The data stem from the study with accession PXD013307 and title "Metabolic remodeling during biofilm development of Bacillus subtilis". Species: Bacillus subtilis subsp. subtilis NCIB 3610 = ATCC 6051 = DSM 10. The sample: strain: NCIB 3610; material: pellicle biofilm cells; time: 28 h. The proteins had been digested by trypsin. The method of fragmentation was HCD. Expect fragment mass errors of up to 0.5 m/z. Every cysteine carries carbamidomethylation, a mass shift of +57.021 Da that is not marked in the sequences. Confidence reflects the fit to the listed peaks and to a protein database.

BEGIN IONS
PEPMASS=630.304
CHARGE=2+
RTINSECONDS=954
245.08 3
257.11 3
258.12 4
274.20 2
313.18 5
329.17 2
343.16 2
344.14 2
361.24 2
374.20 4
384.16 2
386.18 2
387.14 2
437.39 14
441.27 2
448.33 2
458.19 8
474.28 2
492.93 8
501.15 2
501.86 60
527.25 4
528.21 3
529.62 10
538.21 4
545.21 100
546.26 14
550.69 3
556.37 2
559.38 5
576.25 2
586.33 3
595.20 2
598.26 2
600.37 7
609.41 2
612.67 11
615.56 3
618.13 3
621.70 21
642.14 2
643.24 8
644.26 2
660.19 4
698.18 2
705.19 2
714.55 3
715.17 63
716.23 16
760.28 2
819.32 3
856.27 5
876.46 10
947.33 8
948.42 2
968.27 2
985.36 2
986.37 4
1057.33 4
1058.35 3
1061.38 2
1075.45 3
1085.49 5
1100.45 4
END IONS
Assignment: AADEGRDPSSVR (confident)
Formula: C49H82N18O21 | Theoretical neutral mass: 1258.5902 Da | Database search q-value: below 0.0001 | Protein: N-acetyl-S-alkylcysteine sulfoxide monooxygenase (cmoJ, O34974) | Protein positions: 255-266 | Observed mass: 1258.593 Da | Stretches of unproven order: G5-R6, P8-S9
Peak identities: {"274.20": "y2", "361.24": "y3", "545.21": "y5", "660.19": "y6", "437.39": "y8++", "501.86": "y9++", "559.38": "y10++", "258.12": "b3", "600.37": "b6", "715.17": "b7", "986.37": "b10", "1085.49": "b11", "257.11": "y2-NH3", "527.25": "y5-H2O", "643.24": "y6-NH3", "1100.45": "y10-NH3", "698.18": "b7-NH3", "968.27": "b10-H2O", "546.26": "y5 isotope", "644.26": "y6-NH3 isotope", "716.23": "b7 isotope"}